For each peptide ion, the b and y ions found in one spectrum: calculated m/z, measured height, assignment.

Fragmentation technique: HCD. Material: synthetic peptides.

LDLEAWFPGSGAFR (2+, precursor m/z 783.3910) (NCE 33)
175.119(71) (y(1)),
229.118(199) (b(2)),
322.187(17) (y(2)),
342.202(87) (b(3)),
346.180(14) (y(7)²⁺),
393.224(7) (y(3)),
419.714(6) (y(8)²⁺),
450.246(27) (y(4)),
471.245(49) (b(4)),
537.278(19) (y(5)),
542.282(47) (b(5)),
548.272(2) (y(10)²⁺),
594.299(63) (y(6)),
691.352(1000) (y(7)),
728.361(37) (b(6)),
838.421(585) (y(8)),
875.430(22) (b(7)),
1024.500(499) (y(9)),
1095.537(336) (y(10)),
1224.580(116) (y(11)),
1244.595(2) (b(12)),
1337.664(23) (y(12)),
1452.691(14) (y(13))

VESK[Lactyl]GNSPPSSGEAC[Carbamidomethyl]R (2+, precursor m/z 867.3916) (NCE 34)
175.119(490) (y(1)),
229.118(904) (b(2)),
316.150(138) (b(3)),
516.266(115) (b(4)),
573.288(80) (b(5)),
592.251(113) (y(5)),
687.331(66) (b(6)),
774.363(301) (b(7)),
1218.517(1000) (y(12))

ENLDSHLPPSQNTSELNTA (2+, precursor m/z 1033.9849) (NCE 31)
191.103(146) (y(2)),
244.093(94) (b(2)),
305.146(119) (y(3)),
357.177(31) (b(3)),
418.230(11) (y(4)),
472.204(77) (b(4)),
634.304(25) (y(6)),
696.295(219) (b(6)),
717.336(60) (b(13)²⁺),
809.379(1000) (b(7)),
849.395(12) (y(8)),
855.900(19) (y(16)²⁺),
881.916(45) (b(16)²⁺),
906.432(56) (b(8)),
912.442(107) (y(17)²⁺),
969.464(10) (y(18)²⁺),
989.461(116) (b(18)²⁺),
1090.516(15) (b(10)),
1161.538(92) (y(11)),
1218.575(71) (b(11)),
1258.591(170) (y(12)),
1332.618(9) (b(12)),
1433.666(66) (b(13)),
1508.734(12) (y(14)),
1520.698(70) (b(14)),
1649.740(83) (b(15))

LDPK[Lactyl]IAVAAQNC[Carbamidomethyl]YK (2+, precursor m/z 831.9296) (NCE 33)
147.113(490) (y(1)),
229.118(339) (b(2)),
310.176(340) (y(2)),
526.287(766) (b(4)),
639.371(278) (b(5)),
710.408(198) (b(6)),
1079.609(1000) (b(10))

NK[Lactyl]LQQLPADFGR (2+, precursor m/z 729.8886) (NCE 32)
175.119(84) (y(1)),
232.140(77) (y(2)),
315.166(1000) (b(2)),
331.666(7) (y(6)²⁺),
379.209(370) (y(3)),
428.250(375) (b(3)),
494.236(71) (y(4)),
516.267(12) (y(9)²⁺),
556.309(43) (b(4)),
565.273(37) (y(5)),
662.326(893) (y(6)),
684.367(53) (b(5)),
775.410(277) (y(7)),
797.452(47) (b(6)),
894.504(1) (b(7)),
903.468(274) (y(8)),
1031.527(309) (y(9)),
1080.568(2) (b(9)),
1144.611(394) (y(10)),
1227.637(2) (b(10))

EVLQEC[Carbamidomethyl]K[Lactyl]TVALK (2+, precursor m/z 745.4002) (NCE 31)
147.113(917) (y(1)),
229.118(1000) (b(2)),
260.197(72) (y(2)),
331.234(518) (y(3)),
342.202(306) (b(3)),
430.302(133) (y(4)),
531.350(149) (y(5)),
615.805(182) (b(10)²⁺),
731.466(162) (y(6)),
891.497(64) (y(7)),
959.450(80) (b(7))

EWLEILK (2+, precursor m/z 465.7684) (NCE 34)
147.113(756) (y(1)),
260.197(957) (y(2)),
308.207(18) (y(5)²⁺),
316.129(73) (b(2)),
373.281(593) (y(3)),
429.213(73) (b(3)),
502.324(847) (y(4)),
615.408(1000) (y(5)),
801.487(57) (y(6))

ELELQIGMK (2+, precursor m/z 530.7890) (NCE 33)
147.113(1000) (y(1)),
243.134(878) (b(2)),
278.153(153) (y(2)),
335.175(993) (y(3)),
448.259(695) (y(4)),
466.268(72) (y(8)²⁺),
576.317(509) (y(5)),
689.401(721) (y(6)),
818.444(848) (y(7)),
931.528(82) (y(8))

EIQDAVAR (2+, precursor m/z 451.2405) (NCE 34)
175.119(326) (y(1)),
208.634(12) (y(4)²⁺),
243.134(53) (b(2)),
246.156(478) (y(2)),
266.148(3) (y(5)²⁺),
330.177(12) (y(6)²⁺),
345.224(307) (y(3)),
371.193(6) (b(3)),
386.719(3) (y(7)²⁺),
416.262(776) (y(4)),
531.289(965) (y(5)),
659.347(1000) (y(6)),
772.431(21) (y(7))